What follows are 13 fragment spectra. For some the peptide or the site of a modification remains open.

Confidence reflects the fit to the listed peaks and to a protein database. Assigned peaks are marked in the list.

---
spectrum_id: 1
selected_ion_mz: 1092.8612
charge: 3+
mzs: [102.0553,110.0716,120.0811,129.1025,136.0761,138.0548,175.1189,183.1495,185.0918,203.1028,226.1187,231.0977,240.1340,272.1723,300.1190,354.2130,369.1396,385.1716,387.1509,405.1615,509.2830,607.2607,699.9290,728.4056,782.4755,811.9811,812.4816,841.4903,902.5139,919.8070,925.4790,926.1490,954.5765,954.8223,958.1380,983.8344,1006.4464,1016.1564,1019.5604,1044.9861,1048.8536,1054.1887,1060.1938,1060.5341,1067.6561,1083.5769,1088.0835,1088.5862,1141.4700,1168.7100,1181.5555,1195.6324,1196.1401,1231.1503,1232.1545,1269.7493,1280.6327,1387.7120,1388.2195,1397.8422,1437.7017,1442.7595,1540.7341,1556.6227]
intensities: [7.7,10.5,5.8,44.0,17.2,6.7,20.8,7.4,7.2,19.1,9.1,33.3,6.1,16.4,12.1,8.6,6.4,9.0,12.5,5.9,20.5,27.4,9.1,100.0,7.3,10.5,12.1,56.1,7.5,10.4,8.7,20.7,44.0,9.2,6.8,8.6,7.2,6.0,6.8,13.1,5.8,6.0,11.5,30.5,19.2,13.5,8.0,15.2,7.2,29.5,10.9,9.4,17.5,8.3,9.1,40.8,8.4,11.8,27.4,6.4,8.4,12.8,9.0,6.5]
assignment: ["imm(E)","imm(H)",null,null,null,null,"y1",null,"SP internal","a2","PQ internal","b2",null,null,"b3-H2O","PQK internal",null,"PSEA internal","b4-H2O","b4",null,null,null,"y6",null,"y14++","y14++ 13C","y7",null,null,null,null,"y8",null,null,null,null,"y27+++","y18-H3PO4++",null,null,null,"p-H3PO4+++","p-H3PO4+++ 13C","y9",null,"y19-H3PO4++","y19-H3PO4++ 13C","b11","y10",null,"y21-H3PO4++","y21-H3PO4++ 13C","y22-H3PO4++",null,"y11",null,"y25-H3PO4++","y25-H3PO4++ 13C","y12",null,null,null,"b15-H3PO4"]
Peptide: TESSPSEASQHSMQS[+79.9663]PQKTTLILPTQQVR (likely, 75%); alternatively TESSPSEASQHS[+79.9663]MQSPQKTTLILPTQQVR (unlikely, 20%)
Protein: Sex comb on midleg-like protein 2 (SCML2, Q9UQR0)

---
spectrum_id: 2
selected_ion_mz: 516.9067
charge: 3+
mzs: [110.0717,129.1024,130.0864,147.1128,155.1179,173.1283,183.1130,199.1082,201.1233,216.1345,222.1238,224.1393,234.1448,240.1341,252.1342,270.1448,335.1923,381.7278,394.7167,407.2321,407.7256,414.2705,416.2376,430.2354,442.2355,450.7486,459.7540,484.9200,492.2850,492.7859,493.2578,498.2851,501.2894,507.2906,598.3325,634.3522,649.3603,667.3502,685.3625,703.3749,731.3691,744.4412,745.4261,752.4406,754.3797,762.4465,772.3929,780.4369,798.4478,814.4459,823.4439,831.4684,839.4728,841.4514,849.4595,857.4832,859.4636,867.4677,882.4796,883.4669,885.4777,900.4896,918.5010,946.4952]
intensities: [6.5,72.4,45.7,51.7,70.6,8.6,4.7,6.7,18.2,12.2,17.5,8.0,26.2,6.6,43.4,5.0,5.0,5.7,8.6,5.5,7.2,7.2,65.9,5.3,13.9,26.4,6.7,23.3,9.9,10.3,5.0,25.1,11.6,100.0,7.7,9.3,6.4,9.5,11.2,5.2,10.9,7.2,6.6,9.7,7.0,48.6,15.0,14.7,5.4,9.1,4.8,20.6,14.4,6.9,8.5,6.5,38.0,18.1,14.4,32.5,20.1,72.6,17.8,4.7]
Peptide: no peptide assigned

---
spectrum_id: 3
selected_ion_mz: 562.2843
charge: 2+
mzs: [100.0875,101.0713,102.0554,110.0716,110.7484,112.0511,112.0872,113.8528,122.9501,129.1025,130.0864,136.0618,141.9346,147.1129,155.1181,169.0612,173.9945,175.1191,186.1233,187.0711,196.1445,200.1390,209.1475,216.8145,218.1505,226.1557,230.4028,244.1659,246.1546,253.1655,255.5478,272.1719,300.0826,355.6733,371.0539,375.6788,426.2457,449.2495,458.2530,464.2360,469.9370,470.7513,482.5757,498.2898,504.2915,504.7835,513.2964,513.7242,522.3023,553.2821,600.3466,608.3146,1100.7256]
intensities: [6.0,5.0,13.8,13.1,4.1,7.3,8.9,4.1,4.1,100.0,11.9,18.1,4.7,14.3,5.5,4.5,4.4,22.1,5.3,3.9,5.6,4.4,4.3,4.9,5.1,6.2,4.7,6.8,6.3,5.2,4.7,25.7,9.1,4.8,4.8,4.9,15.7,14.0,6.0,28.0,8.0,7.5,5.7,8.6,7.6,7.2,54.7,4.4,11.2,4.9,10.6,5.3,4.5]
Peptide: no reliable match

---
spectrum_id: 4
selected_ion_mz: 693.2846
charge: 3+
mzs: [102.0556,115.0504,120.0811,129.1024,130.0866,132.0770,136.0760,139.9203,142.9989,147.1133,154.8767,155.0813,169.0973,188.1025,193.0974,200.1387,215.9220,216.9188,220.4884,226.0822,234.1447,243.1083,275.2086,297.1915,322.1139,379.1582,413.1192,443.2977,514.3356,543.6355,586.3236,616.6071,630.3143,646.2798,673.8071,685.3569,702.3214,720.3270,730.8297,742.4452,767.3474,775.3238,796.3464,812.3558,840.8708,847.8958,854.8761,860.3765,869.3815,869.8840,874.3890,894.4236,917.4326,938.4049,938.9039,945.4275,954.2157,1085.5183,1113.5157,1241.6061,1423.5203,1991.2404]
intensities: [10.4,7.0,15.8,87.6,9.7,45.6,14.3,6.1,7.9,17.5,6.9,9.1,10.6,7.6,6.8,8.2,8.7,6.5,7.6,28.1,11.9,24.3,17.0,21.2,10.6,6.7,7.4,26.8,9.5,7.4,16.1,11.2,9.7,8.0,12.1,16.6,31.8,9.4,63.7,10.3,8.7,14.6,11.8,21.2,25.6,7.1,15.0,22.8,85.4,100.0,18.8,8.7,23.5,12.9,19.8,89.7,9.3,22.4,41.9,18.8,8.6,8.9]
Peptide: none found

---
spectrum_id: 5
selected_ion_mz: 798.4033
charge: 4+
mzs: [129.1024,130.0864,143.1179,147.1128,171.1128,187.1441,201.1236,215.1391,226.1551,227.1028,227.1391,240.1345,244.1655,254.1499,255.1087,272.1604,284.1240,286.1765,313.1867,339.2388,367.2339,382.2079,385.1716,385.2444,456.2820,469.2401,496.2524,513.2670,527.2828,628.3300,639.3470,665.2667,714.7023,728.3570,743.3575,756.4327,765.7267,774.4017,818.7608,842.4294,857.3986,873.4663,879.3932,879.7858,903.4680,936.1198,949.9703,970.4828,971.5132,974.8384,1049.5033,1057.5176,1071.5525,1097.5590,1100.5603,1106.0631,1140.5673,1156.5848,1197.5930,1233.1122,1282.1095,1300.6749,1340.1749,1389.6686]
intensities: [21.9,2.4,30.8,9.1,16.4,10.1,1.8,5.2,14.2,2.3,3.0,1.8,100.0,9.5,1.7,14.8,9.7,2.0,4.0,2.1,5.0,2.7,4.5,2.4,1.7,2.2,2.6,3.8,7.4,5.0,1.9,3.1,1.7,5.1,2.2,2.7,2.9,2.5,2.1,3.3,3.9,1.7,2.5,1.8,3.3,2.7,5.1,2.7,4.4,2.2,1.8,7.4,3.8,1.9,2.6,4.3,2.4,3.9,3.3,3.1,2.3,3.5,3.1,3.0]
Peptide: not identified

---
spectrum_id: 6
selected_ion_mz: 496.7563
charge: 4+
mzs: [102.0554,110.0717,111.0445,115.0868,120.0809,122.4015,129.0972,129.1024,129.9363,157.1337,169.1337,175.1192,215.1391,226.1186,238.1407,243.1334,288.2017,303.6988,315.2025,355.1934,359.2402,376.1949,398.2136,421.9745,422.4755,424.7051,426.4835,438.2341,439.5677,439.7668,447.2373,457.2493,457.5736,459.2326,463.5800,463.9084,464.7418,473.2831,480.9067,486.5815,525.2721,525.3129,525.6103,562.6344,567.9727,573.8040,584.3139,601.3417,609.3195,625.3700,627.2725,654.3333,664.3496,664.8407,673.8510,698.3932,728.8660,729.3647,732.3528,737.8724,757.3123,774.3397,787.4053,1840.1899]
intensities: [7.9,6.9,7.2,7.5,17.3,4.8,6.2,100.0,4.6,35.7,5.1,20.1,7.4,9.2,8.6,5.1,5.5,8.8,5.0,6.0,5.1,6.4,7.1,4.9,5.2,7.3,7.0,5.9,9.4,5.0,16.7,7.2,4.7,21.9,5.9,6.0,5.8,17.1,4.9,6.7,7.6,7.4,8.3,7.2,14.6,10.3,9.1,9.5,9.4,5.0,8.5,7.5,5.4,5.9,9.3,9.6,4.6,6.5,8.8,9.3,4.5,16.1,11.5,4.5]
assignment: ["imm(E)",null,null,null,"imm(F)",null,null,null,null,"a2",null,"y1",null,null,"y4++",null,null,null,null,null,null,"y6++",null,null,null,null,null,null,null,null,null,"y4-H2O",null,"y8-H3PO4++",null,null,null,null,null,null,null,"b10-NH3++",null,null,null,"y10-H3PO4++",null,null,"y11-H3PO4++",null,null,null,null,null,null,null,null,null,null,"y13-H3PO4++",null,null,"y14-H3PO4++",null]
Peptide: AIKVEQATKPS[+79.9663]FESGRR (probable, 95%)
Modifications: phosphorylation on S11; Protein: RNA-binding motif protein, X chromosome (RBMX, P38159)

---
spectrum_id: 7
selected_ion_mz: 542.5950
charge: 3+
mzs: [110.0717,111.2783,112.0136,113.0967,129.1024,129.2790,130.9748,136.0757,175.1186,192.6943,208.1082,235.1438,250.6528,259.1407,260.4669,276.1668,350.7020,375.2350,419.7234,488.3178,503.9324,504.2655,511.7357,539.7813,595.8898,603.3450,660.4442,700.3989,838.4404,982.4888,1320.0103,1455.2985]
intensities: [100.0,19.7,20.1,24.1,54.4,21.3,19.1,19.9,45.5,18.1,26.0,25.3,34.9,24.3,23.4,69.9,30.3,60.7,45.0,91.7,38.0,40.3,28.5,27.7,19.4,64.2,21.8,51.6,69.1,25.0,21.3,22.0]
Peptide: no confident match

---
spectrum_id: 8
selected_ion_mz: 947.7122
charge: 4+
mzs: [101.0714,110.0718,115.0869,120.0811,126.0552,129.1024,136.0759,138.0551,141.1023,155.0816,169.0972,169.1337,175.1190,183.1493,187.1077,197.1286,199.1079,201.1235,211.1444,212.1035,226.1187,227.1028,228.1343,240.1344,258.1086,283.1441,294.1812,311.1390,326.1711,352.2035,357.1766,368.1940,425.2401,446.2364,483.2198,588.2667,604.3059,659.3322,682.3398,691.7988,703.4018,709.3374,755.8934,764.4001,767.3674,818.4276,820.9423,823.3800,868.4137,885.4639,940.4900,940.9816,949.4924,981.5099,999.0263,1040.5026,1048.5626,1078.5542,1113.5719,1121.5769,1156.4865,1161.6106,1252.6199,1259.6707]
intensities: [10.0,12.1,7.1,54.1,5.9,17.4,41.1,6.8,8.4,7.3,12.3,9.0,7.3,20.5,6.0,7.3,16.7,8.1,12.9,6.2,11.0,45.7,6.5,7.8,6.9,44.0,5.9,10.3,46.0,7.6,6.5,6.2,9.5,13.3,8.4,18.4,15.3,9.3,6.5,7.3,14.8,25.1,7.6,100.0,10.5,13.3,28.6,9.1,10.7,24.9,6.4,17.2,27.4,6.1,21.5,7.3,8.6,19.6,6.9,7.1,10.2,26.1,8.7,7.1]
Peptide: no reliable match

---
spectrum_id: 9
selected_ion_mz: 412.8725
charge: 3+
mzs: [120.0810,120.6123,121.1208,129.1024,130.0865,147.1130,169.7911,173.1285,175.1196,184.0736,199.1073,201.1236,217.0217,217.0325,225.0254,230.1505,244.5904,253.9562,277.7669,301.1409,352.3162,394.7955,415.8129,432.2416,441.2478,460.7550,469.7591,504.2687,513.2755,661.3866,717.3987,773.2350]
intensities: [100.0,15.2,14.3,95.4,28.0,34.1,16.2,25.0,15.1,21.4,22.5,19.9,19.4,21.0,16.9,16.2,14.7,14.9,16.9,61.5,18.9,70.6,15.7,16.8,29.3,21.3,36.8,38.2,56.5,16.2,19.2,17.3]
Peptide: unidentified

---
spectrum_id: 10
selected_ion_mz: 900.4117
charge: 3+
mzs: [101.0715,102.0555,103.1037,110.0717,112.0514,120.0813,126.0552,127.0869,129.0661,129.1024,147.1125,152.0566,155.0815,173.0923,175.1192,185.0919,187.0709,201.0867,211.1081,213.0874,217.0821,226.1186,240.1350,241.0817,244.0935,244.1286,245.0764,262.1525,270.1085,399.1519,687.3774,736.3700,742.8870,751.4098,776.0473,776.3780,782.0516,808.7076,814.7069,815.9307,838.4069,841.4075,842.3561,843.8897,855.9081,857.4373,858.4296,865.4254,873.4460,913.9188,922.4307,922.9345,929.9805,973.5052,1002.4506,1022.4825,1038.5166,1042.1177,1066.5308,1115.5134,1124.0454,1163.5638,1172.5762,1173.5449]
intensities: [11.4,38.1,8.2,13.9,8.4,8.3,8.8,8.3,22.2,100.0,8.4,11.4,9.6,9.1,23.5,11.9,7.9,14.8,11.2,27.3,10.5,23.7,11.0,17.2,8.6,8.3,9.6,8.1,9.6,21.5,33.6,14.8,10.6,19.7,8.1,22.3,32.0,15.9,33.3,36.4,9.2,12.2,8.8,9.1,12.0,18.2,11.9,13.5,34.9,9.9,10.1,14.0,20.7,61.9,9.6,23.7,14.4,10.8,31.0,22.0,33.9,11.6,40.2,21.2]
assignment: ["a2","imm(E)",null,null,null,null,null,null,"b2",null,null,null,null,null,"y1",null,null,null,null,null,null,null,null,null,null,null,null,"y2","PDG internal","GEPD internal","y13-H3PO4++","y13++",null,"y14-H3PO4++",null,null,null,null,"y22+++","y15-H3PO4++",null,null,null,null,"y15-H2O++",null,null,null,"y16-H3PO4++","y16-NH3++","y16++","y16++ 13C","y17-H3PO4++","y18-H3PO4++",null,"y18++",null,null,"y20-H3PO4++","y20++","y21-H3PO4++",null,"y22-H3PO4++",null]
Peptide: AGEPDGESLDEQPSSSSSKRS[+79.9663]LLSR (unlikely, 20%); alternatively AGEPDGESLDEQPS[+79.9663]SSSSKRSLLSR (unlikely, 15%); alternatively AGEPDGESLDEQPSSSSS[+79.9663]KRSLLSR (unlikely, 15%); alternatively AGEPDGESLDEQPSS[+79.9663]SSSKRSLLSR (unlikely, 15%); alternatively something else (unlikely, 35%)

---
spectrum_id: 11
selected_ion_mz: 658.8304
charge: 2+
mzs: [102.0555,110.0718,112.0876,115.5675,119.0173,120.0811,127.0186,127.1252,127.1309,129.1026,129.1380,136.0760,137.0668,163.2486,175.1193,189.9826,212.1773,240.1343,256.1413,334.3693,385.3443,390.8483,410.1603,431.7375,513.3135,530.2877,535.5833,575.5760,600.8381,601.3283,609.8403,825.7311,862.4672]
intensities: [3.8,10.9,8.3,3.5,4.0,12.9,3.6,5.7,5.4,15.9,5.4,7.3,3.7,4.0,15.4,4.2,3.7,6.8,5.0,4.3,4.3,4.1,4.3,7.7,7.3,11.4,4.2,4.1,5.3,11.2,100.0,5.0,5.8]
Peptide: none found

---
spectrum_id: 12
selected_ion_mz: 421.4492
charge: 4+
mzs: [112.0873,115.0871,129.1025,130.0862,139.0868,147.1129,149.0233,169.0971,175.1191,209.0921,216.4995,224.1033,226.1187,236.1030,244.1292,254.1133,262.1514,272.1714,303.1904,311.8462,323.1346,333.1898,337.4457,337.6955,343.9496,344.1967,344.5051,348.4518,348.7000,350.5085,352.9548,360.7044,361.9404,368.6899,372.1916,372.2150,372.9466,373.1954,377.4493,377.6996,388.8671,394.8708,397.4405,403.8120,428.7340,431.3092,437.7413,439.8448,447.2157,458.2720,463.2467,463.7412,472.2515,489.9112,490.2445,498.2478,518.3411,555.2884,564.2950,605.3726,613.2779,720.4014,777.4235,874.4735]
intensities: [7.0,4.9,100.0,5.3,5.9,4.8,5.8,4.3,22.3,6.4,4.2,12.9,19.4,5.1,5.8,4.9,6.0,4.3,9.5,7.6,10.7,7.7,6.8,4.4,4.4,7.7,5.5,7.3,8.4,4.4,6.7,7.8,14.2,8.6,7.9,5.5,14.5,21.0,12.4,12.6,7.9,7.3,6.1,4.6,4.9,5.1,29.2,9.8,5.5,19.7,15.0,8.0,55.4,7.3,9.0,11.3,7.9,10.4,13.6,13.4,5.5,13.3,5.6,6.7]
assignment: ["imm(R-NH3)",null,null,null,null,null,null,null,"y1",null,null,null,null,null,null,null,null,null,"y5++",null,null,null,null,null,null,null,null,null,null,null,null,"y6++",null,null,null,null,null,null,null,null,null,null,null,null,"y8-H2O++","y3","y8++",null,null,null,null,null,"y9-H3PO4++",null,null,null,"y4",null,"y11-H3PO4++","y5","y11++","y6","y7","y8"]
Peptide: VDDKPSS[+79.9663]PGDSSKKR (probable, 95%)
Modifications: phosphorylation on S7; Protein: Chromobox protein homolog 8 (CBX8, Q9HC52)

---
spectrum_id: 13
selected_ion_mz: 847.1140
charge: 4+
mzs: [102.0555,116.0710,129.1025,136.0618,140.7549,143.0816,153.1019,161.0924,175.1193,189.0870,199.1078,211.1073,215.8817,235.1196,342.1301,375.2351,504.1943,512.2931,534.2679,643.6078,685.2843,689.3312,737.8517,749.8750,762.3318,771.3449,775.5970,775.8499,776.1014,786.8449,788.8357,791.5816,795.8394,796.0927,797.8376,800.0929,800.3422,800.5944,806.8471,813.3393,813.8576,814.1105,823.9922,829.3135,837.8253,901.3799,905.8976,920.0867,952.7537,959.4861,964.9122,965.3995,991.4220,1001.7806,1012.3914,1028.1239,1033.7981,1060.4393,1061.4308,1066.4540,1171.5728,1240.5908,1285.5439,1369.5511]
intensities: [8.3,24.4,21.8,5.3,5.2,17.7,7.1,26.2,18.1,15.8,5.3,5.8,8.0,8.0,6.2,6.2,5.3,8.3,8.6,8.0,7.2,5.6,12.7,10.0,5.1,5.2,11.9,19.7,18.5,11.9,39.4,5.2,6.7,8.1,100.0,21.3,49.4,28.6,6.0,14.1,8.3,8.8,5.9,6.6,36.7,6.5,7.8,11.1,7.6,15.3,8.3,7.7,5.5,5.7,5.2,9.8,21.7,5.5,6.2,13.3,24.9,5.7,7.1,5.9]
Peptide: unassigned

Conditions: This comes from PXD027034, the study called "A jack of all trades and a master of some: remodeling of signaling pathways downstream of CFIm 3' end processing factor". The sample was obtained from Homo sapiens. Recorded on Q Exactive HF.